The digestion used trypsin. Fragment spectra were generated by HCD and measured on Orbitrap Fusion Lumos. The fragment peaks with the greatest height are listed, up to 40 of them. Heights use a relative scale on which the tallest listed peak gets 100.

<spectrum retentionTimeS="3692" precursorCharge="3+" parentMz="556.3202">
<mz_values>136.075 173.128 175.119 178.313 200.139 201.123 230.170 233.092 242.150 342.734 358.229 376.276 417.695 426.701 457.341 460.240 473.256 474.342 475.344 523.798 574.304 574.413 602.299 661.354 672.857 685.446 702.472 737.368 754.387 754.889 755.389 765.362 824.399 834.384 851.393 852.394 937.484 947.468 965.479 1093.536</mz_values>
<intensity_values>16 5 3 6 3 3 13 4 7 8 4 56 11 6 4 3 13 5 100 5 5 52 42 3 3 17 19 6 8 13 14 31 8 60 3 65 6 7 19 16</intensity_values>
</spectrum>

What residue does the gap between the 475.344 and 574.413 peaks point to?
A difference of 99.069 is observed; it matches valine (V), residue mass 99.068.

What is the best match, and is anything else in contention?
(+229.16)-QDEYSLQVVK(+229.16)
Reliability: 99%
Also possible: none in contention

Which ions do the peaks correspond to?
mz,ion
136.08,imm(Y)
173.13,internal SL-CO
201.12,internal SL
230.17,cleaved tag
242.15,internal LQ
358.23,b1
376.28,y1
473.26,b2
475.34,y2
574.30,a3
574.41,y3
602.30,b3
685.45,y4-NH3
702.47,y4
737.37,a4
765.36,b4
824.40,a5
834.38,b5-H2O
852.39,b5
937.48,a6
947.47,b6-H2O
965.48,b6
1093.54,b7

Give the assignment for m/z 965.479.
The peak at m/z 965.479 belongs to b6, i.e. the first 6 residues (QDEYSL), charge 1+.

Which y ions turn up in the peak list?
y1, y2, y3 and y4.

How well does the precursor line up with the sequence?
From the calculated m/z, 556.3187, an error of +2.7 ppm follows.